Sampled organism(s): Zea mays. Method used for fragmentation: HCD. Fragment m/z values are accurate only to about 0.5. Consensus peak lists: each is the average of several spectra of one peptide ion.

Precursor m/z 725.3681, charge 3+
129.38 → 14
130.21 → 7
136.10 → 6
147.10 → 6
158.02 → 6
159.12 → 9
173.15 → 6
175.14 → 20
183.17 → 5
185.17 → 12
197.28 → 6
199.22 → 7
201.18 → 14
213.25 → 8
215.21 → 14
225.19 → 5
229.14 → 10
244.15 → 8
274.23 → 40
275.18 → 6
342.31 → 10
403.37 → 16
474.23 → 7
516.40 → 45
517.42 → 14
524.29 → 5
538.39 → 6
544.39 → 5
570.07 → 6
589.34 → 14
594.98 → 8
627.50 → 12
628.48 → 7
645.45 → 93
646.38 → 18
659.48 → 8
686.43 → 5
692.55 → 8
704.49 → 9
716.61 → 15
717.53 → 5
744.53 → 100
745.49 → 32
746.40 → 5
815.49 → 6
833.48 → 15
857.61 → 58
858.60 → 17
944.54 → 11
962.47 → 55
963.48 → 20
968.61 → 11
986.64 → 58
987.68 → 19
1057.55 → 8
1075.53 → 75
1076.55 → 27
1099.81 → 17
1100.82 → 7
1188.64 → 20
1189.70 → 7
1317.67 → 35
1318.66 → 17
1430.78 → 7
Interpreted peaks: 175.14 = y1 +R, 274.23 = y2 +V, 403.37 = y3 +E, 516.40 = y4 +L, 645.45 = y5 +E, 744.53 = y6 +V, 857.61 = y7 +L, 986.64 = y8 +E, 1099.81 = y9 +L, 244.15 = b2 +KD, 474.23 = b4 +MV, 589.34 = b5 +D, 704.49 = b6 +D, 833.48 = b7 +E, 962.47 = b8 +E, 1075.53 = b9 +L, 538.39 = b9^2, 1188.64 = b10 +L, 594.98 = b10^2, 1317.67 = b11 +E, 659.48 = b11^2, 1430.78 = b12 +L, 627.50 = y5-H2O, 968.61 = y8-H2O, 686.43 = b6-H2O, 815.49 = b7-H2O, 944.54 = b8-H2O, 1057.55 = b9-H2O, 517.42 = y4 M+1, 646.38 = y5 M+1, 745.49 = y6 M+1, 858.60 = y7 M+1, 963.48 = b8 M+1, 987.68 = y8 M+1, 1076.55 = b9 M+1, 1100.82 = y9 M+1, 1189.70 = b10 M+1, 1318.66 = b11 M+1
Leading candidate: KDMVDDEELLELVELEVR
Estimated confidence: firm, 99%
Modified residues: none | Theoretical neutral mass: 2173.0824 Da | Share of listed intensity explained: 82% | Order taken from the database: K1-D2, M3-V4